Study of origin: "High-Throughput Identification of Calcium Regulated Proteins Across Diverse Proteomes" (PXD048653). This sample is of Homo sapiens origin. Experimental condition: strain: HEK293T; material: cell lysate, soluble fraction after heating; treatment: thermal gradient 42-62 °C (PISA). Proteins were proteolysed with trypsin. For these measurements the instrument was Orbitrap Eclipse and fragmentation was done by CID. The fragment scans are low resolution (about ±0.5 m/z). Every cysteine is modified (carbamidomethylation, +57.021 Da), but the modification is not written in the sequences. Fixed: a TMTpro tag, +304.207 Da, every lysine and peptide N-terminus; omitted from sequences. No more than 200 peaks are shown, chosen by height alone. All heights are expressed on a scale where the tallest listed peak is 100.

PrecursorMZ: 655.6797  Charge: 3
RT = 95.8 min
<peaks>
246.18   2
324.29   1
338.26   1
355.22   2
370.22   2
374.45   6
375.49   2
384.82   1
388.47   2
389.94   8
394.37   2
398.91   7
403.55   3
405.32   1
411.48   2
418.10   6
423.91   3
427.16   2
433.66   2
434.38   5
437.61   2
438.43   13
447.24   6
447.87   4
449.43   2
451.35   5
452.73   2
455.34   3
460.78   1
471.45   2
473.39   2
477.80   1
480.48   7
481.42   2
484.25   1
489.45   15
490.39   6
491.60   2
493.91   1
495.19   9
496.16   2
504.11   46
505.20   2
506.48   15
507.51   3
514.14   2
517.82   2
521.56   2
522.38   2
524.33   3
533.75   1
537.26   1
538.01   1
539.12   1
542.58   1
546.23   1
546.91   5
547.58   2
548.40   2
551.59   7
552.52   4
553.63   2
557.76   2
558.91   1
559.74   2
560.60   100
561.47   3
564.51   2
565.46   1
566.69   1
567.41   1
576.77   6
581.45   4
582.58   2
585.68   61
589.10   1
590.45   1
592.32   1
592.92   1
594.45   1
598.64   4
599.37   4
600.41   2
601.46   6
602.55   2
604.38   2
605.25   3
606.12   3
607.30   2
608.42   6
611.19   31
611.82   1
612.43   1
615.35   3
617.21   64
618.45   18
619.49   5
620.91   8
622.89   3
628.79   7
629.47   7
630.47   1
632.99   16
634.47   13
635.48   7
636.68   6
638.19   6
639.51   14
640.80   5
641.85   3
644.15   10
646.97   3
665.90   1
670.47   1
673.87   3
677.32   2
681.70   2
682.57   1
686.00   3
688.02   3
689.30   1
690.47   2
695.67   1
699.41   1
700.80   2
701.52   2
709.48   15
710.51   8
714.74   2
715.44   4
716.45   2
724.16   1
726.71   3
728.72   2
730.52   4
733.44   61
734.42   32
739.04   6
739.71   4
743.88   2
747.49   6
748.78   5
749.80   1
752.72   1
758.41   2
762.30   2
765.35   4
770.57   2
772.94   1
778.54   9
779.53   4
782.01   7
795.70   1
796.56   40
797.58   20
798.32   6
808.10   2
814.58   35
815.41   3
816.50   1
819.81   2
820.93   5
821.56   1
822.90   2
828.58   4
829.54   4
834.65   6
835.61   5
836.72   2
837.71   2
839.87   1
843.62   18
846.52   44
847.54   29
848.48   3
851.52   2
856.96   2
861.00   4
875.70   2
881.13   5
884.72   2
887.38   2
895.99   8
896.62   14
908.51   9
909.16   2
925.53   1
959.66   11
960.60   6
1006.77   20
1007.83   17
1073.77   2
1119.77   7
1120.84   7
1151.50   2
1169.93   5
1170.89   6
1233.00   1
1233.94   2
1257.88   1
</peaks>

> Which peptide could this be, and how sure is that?
EFQSPLILDEDQAR [confident, 99%]

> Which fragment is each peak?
[(374.45, "y3"), (375.49, "y3 isotope"), (434.38, "b1"), (489.45, "y4"), (490.39, "y4 isotope"), (504.11, "b6 2+"), (560.60, "b7 2+"), (581.45, "b2"), (582.58, "b2 isotope"), (585.68, "y10 2+"), (617.21, "b8 2+"), (618.45, "y5"), (619.49, "y5 isotope"), (709.48, "b3"), (710.51, "b3 isotope"), (715.44, "y6-H2O"), (716.45, "y6-H2O isotope"), (733.44, "y6"), (734.42, "y6 isotope"), (778.54, "b4-H2O"), (796.56, "b4 or b11 2+"), (846.52, "y7"), (847.54, "y7 isotope"), (959.66, "y8"), (960.60, "y8 isotope"), (1006.77, "b6"), (1119.77, "b7")]

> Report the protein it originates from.
UDP-N-acetylhexosamine pyrophosphorylase-like protein 1 (UAP1L1, Q3KQV9), residues 487 to 500.

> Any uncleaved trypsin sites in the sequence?
The peptide contains none.

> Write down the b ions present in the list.
b1, b2, b3, b6, b7 and b8.